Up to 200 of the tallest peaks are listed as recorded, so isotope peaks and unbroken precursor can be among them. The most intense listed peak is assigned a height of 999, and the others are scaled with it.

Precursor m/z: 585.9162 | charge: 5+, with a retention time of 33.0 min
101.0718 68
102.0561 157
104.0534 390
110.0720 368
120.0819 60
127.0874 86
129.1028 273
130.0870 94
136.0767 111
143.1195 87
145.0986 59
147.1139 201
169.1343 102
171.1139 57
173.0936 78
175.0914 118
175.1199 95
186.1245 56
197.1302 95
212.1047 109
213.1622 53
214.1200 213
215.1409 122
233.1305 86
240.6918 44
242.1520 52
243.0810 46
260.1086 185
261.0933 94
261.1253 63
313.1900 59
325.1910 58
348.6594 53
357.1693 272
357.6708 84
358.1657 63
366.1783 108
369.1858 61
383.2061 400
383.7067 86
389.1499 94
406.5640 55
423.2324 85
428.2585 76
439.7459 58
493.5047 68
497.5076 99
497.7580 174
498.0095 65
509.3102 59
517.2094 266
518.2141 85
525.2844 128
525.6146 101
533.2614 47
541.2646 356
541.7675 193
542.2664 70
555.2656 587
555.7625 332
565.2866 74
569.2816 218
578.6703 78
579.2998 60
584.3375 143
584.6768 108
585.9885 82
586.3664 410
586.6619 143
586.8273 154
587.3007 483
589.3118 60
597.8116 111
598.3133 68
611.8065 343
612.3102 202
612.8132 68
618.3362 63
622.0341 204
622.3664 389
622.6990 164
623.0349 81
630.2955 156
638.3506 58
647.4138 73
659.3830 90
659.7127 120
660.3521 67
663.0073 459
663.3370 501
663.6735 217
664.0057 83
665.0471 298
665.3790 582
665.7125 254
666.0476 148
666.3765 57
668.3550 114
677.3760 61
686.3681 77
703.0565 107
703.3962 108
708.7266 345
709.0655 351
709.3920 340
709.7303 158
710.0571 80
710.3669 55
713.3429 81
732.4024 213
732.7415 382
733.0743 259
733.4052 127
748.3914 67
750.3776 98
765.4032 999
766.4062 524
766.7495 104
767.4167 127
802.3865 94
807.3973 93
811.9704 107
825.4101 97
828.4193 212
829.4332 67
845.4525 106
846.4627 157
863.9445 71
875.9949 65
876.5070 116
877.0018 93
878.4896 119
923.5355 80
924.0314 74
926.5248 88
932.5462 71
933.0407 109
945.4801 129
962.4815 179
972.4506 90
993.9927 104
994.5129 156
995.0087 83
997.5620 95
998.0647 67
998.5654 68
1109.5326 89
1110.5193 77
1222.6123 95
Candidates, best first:
1. MQEQITAMELQNLREAIAAHTLSAKK: very high
PTMs: none
Elemental formula: C124H213N37O40S2
Monoisotopic mass: 2924.5212 Da
Mass error: +8.0 ppm
Share of listed intensity explained: 32%
Bonds covered: 14 of 25
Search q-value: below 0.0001
Protein's organism: Acididesulfobacillus acetoxydans
Fragment ions: 147.1139 y1; 145.0986 y4+++; 647.4138 y6; 428.2585 y8++; 811.9704 y15++; 875.9949 y16++; 932.5462 y17++; 622.0341 y17+++; 665.0471 y18+++; 708.7266 y19+++; 732.4024 y20+++; 846.4627 y23+++; 260.1086 b2; 389.1499 b3; 517.2094 b4; 630.2955 b5; 802.3865 b7; 129.1028 y1-H2O; 130.0870 y1-NH3; 923.5355 y17-H2O++; 243.0810 b2-NH3; 713.3429 b6-H2O; 101.0718 imm(Q); 102.0561 imm(E); 104.0534 imm(M); 110.0720 imm(H); 518.2141 b4 iso1; 622.3664 y17+++ iso1; 622.6990 y17+++ iso2; 623.0349 y17+++ iso3; 665.3790 y18+++ iso1; 665.7125 y18+++ iso2; 666.0476 y18+++ iso3; 709.0655 y19+++ iso1; 732.7415 y20+++ iso1; 733.0743 y20+++ iso2; 733.4052 y20+++ iso3; 924.0314 y17-H2O++ iso1; 933.0407 y17++ iso1
Further peaks fit a co-eluting peptide: VNVTLEDGIPYLNHAEFHLPVGEAHR/5 at m/z 586.31, with 175.1199 y1; 214.1200 b2; 313.1900 b3; 569.2816 y5; 668.3550 y6; 765.4032 y7; 828.4193 b8; 878.4896 y8

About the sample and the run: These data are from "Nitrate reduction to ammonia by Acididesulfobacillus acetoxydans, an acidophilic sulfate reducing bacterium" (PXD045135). Sample: Acididesulfobacillus acetoxydans. Recorded for this sample: strain: DSM 29876; material: cells; medium: anoxic basal medium with glycerol and yeast extract; time: mid-exponential phase; treatment: nitrate as electron acceptor (20 mM nitrate). The protease used was trypsin. Tandem mass spectra were obtained on Orbitrap Exploris 480 by means of HCD fragmentation.